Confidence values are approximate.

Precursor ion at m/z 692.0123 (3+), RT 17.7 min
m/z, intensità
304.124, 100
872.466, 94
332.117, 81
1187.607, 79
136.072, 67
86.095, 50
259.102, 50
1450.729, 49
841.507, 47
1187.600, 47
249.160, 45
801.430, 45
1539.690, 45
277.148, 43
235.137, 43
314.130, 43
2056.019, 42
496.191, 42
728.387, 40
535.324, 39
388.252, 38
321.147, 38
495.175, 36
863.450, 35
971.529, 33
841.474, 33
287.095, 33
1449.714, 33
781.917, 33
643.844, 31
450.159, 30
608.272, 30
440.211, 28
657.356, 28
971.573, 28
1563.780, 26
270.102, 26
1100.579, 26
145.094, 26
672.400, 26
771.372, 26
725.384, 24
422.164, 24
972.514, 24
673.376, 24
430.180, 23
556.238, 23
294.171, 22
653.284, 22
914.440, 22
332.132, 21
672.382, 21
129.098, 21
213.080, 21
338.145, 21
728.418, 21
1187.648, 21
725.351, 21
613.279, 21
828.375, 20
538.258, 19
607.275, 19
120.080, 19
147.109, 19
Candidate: (cam)-QYYIYVSEVAEHFAGLK, probability 55%
Neutral mass: 2073.015 Da
Annotation: 872.466 -> y8; 1187.607 -> y11; 86.095 -> Imm-L/I; 1450.729 -> y13 isotope; 801.430 -> y7; 1539.690 -> b12; 535.324 -> y5; 388.252 -> y4; 863.450 -> y15++; 971.529 -> y9; 1449.714 -> y13; 781.917 -> y14++; 643.844 -> y12++; 608.272 -> b4-NH3; 1100.579 -> y10; 725.384 -> y13++; 672.382 -> y6; 338.145 -> int AEH; 120.080 -> Imm-F

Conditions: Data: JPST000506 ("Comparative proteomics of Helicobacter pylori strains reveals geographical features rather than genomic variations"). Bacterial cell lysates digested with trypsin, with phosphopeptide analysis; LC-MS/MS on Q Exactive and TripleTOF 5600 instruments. Experimental condition: organism: Helicobacter pylori. Protein cleavage by trypsin.